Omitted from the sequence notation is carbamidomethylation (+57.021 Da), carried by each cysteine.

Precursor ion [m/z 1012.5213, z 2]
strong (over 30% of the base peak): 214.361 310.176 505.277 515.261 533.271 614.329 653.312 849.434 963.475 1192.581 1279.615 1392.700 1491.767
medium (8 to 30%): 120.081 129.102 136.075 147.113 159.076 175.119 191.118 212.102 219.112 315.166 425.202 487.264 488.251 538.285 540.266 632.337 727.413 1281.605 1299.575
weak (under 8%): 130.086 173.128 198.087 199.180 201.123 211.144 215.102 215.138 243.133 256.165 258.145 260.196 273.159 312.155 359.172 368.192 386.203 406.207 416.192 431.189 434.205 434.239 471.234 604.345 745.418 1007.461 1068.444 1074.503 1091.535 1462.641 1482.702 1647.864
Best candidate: AFGTGVVLSTQNPVDLDYK (prob. 99%)
Mods: none
Calculated monoisotopic mass: 2023.0262 Da
Matched intensity: 82%
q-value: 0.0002
Measured neutral mass: 2023.028 Da
Ions assigned:
120.08 F immonium
129.10 y1-H2O
130.09 y1-NH3
136.08 Y immonium
147.11 y1
159.08 int GT
173.13 int LS-CO
191.12 a2
201.12 int LS
212.10 int NP
215.10 int VD
219.11 b2
256.17 int GVV
258.15 int TGV
310.18 y2
312.16 int PVD
315.17 int GTGV
359.17 b4-H2O
406.21 a5
416.19 b5-H2O
425.20 y3
431.19 int STQN
434.21 b5
505.28 a6
515.26 b6-H2O
533.27 b6
538.29 y4
540.27 int PVDLD
604.35 a7
614.33 b7-H2O
632.34 b7
653.31 y5
727.41 b8-H2O
745.42 b8
849.43 y7
963.48 y8
1074.50 y9-NH3
1091.54 y9
1192.58 y10
1279.62 y11
1392.70 y12
1491.77 y13
1647.86 y15

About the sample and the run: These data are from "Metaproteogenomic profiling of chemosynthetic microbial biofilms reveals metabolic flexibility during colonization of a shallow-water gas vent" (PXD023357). Digestion was done with trypsin.